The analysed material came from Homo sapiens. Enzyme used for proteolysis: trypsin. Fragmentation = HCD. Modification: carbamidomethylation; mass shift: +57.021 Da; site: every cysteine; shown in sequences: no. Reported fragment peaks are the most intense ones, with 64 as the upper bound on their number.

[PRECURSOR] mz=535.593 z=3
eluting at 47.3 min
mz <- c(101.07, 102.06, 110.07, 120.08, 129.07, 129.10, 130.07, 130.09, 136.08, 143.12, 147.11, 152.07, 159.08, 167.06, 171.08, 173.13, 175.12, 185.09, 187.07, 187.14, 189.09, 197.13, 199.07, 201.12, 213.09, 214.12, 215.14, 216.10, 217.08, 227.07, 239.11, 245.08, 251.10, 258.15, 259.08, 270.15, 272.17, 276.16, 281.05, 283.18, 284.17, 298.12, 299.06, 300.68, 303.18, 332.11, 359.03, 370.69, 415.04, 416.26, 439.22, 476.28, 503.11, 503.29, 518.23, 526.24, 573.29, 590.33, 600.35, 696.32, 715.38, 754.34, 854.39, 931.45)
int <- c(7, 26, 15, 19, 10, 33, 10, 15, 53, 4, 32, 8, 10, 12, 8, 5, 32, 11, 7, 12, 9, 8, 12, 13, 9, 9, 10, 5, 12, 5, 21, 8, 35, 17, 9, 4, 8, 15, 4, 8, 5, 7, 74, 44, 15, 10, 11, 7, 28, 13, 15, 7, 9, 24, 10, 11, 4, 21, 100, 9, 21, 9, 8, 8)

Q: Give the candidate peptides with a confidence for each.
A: VNNSTGTSEDPSLQR (firm, 99%)

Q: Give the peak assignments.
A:
101.07: immonium Q
102.06: immonium E
175.12: y1
214.12: b2
300.68: y5^2
303.18: y2
332.11: int SED
416.26: y3
503.29: y4
600.35: y5
715.38: y6
931.45: y8

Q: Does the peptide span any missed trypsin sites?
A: Zero.

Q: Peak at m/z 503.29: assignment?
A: m/z 503.29 represents y4, namely the last 4 residues (SLQR), charge 1+.

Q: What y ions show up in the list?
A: y1, y2, y3, y4, y5, y6 and y8.

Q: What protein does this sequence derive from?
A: BAR/IMD domain-containing adapter protein 2-like 1 (BAIAP2L1, Q9UHR4), residues 314 to 328.